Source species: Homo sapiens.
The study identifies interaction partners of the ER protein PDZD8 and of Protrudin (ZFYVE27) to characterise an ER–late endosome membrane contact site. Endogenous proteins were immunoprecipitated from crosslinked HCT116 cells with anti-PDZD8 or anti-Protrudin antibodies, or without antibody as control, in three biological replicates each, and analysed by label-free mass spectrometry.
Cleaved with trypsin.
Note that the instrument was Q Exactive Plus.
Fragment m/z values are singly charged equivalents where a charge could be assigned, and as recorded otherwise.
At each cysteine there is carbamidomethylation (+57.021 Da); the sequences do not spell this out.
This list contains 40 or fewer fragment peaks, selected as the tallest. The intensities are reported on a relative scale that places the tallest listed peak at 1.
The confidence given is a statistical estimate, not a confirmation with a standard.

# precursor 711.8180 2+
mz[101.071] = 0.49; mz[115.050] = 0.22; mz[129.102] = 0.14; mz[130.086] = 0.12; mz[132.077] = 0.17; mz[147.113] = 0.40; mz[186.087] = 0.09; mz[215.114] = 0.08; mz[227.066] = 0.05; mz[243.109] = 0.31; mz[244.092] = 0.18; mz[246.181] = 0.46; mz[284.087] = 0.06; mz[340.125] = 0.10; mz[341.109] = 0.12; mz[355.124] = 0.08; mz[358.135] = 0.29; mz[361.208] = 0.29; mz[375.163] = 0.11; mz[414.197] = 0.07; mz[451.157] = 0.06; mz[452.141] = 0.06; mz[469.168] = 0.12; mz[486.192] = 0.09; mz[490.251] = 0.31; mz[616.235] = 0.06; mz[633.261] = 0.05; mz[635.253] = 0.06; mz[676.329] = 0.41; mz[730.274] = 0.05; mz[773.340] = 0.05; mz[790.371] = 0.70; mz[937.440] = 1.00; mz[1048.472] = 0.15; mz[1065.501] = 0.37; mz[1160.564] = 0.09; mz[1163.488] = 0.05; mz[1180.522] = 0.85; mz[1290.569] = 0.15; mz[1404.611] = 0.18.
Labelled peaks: 147.113: y1 | 246.181: y2 | 361.208: y3 | 490.251: y4 | 676.329: y5 | 790.371: y6 | 937.440: y7 | 1065.501: y8 | 1180.522: y9 | 115.050: b2 | 243.109: b3 | 358.135: b4 | 486.192: b5 | 633.261: b6 | 129.102: y1-H2O | 130.086: y1-NH3 | 773.340: y6-NH3 | 1048.472: y8-NH3 | 1163.488: y9-NH3 | 1290.569: y10-H2O | 340.125: b4-H2O | 341.109: b4-NH3 | 469.168: b5-NH3 | 616.235: b6-NH3 | 730.274: b7-NH3 | 215.114: a3 | 186.087: internal-GQ | 244.092: internal-QD | 101.071: immonium Q
Interpretation: GGQDQFNWEDVK [0.99]
Modified residues: none
Theoretical neutral mass: 1421.6212 Da
Precursor error: +0.2 ppm
Share of listed intensity explained: 89%
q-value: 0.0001
Source protein: Multiple myeloma tumor-associated protein 2 (MMTAG2, Q9BU76)
Location: 11-22
Species: Homo sapiens
Precursor neutral mass: 1421.621 Da